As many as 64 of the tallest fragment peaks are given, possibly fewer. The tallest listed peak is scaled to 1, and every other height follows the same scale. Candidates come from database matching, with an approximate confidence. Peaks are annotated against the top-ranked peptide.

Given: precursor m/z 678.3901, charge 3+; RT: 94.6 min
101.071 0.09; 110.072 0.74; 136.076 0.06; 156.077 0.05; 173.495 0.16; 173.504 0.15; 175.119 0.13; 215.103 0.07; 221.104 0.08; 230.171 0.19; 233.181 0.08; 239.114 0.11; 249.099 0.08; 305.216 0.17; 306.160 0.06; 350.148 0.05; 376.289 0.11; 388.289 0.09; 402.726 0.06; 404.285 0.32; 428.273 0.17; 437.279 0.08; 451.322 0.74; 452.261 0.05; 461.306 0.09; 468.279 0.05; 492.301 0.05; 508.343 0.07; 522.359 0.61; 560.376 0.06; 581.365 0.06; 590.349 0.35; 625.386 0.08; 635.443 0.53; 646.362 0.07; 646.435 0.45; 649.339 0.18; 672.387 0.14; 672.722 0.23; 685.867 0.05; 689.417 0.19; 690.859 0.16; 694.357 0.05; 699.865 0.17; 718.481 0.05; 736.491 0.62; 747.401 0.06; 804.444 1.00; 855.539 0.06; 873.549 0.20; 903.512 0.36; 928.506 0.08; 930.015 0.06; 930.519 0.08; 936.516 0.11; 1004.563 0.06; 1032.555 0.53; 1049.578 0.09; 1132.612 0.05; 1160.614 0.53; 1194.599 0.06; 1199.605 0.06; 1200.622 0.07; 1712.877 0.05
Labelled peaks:
imm Q: 101.07
imm H: 110.07
VD internal: 215.10
HT-H2O internal: 221.10
HT internal: 239.11
cleaved tag: 305.22
a(1): 376.29
b(1): 404.29
y(5)-H2O^2+: 428.27
y(5)^2+: 437.28
y(1): 451.32
b(2): 461.31
y(6)-H2O^2+: 492.30
y(2): 522.36
b(3): 590.35
y(3): 635.44
b(9)^2+: 649.34
prec-H2O^3+: 672.39
prec-H2O^3+ M+1: 672.72
b(4): 689.42
b(10)-H2O^2+: 690.86
b(10)^2+: 699.87
y(4)-H2O: 718.48
y(4): 736.49
b(11)-H2O^2+: 747.40
b(5): 804.44
y(5)-H2O: 855.54
y(5): 873.55
b(6): 903.51
a(7): 1004.56
b(7): 1032.56
b(8): 1160.61
Proposed peptides:
- (+304.21)-VGEVDVEQHTLAK(+304.21)	0.99
Modified residues: a TMTpro tag on the N-terminus and a TMTpro tag on K13; Error: +1.7 ppm; Cleavages seen: 12 of 12; Species: Mus musculus; Precursor neutral mass: 2032.148 Da; Order taken from the database: none

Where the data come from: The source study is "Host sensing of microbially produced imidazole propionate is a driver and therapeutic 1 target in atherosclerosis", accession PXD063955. Material from Mus musculus was analysed. The digestion used trypsin. How were the spectra acquired? On Orbitrap Fusion, using HCD.